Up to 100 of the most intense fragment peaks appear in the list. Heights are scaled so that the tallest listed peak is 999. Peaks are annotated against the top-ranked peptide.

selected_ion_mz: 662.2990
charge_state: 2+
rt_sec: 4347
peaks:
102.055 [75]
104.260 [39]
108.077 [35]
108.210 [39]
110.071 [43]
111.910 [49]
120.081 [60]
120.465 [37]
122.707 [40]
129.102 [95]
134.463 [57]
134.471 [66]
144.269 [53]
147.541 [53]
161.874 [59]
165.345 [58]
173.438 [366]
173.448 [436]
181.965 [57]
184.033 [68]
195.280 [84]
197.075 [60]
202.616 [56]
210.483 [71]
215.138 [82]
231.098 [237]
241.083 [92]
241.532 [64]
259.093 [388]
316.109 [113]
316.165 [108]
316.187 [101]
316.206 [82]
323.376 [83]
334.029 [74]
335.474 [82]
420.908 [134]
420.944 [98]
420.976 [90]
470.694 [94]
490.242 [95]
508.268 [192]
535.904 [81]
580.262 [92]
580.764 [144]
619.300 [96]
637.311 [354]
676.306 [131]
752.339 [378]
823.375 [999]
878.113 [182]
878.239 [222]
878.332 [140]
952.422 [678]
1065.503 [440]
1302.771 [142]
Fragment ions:
- 102.055: a1
- 120.081: Imm-F
- 231.098: a2
- 241.083: b2-H2O
- 259.093: b2
- 508.268: y3
- 619.300: y4-H2O
- 637.311: y4
- 752.339: y5
- 823.375: y6
- 952.422: y7
- 1065.503: y8
Sequences that fit: {"EELEADEWRF": 0.99}
Molecular formula: C59H82N14O21
Mass error: +4.2 ppm
Matched intensity: 48%
Bonds covered: 6 of 9
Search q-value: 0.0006
Species: Homo sapiens

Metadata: organism=Homo sapiens. Enzyme: none (no digestion step). Note that the instrument was Orbitrap Fusion.